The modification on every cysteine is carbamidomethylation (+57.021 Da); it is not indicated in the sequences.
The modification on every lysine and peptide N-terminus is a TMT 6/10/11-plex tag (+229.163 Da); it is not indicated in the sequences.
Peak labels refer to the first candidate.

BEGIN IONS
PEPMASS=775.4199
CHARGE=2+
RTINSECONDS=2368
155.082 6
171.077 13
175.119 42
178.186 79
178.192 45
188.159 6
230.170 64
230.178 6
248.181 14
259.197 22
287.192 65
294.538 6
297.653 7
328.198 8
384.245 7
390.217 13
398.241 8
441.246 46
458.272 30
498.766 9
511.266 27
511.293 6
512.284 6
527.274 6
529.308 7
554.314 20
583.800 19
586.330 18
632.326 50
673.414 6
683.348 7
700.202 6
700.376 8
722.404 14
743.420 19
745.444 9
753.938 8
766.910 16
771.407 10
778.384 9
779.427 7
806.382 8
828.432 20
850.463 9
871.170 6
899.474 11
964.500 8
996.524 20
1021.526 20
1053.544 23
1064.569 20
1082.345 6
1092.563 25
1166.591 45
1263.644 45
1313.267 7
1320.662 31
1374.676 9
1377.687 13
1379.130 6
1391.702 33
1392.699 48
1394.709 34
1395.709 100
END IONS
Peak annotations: internal-GP = 155.082; internal-P(ox)G = 171.077; y1+ = 175.119; cleaved tag = 230.170; a1+ = 259.197; b1+ = 287.192; y3-NH3+ = 328.198; b2+ = 384.245; y4-NH3+ = 441.246; y4+ = 458.272; y11++ = 498.766; y5-NH3+ = 512.284; y12++ = 527.274; y5+ = 529.308; b4+ = 554.314; y13++ = 583.800; y6+ = 586.330; y14++ = 632.326; y7-NH3+ = 683.348; y7+ = 700.376; b6+ = 722.404; precursor-NH3++ = 766.910; y8+ = 771.407; b7+ = 779.427; y9+ = 828.432; b8+ = 850.463; y10+ = 899.474; b9+ = 964.500; y11+ = 996.524; b10+ = 1021.526; y12+ = 1053.544; a11+ = 1064.569; b11+ = 1092.563; y13+ = 1166.591; y14+ = 1263.644
Best candidate: GPP(ox)GPAGANGAP(ox)GLR (75%); alternatively anything else (25%)

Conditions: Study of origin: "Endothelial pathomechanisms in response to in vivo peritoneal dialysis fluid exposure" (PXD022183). The sample was sourced from Homo sapiens. Proteolytic enzyme: trypsin. Precursors were fragmented using HCD; instrument: Q Exactive.